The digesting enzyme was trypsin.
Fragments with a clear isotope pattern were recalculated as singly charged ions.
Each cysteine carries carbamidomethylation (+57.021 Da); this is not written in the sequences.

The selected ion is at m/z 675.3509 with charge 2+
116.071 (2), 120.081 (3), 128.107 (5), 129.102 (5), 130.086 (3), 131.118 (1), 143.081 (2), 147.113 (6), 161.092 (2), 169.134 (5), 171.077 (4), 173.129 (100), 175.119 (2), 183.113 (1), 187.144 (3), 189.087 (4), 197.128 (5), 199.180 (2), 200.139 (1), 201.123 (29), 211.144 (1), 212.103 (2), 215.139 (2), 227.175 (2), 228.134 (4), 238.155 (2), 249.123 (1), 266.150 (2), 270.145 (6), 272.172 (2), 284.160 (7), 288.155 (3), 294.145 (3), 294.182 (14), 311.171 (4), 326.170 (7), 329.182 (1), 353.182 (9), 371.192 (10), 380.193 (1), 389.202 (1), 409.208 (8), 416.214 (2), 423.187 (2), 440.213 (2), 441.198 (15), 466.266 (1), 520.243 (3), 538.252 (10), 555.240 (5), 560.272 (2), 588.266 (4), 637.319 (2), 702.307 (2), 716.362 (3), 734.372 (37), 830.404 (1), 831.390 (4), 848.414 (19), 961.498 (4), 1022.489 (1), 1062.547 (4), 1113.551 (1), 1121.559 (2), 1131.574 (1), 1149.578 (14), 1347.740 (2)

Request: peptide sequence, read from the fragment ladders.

Since the precursor at m/z 675.3509 has charge 2+, its neutral mass is 1348.687 Da.

In the y series, reading runs from the C-terminus and begins at water plus a proton (19.018):
y1 147.113: +128.095 = K
y2 294.182: +147.069 = F
y3 409.208: +115.026 = D
y4 538.252: +129.044 = E
y5 637.319: +99.067 = V
y6 734.372: +97.053 = P
y7 848.414: +114.042 = N
y8 961.498: +113.084 = L/I
y9 1062.547: +101.049 = T
y10 1149.578: +87.031 = S
The gap from the last y ion to the whole peptide (MH+) is 200.12, which corresponds to tentatively L/I + S, or T + V, order unknown

b-ion ladder, read starting at the N-terminus, from a single proton (1.007):
b2 201.123: +200.116 = tentatively L/I + S, or T + V, order unknown
b3 288.155: +87.032 = S
b4 389.202: +101.047 = T

Together the steps give [200.116]STLNPVEDFK, with each open stretch written as its mass. L = Leu or Ile.

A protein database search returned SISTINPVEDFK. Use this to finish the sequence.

200.116 = SI (calculated 200.116)
Its calculated mass is 1348.687 Da, and the precursor gives 1348.687.

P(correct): 0.99
Ion assignments:
120.081 immonium F
129.102 y1-H2O
130.086 y1-NH3
147.113 y1
161.092 internal ST-CO
169.134 internal PV-CO
171.077 internal ST-H2O
173.129 a2
183.113 b2-H2O
187.144 internal TI-CO
189.087 internal ST
197.128 internal PV
200.139 internal IN-CO
201.123 b2
212.103 internal NP
215.139 internal TI
228.134 internal IN
270.145 b3-H2O
288.155 b3
294.182 y2
311.171 internal NPV
326.170 internal PVE
329.182 internal TIN
371.192 b4-H2O
389.202 b4
409.208 y3
416.214 internal STIN
440.213 internal NPVE
441.198 internal PVED
520.243 y4-H2O
538.252 y4
588.266 internal PVEDF
637.319 y5
716.362 y6-H2O
734.372 y6
830.404 y7-H2O
831.390 y7-NH3
848.414 y7
961.498 y8
1062.547 y9
1131.574 y10-H2O
1149.578 y10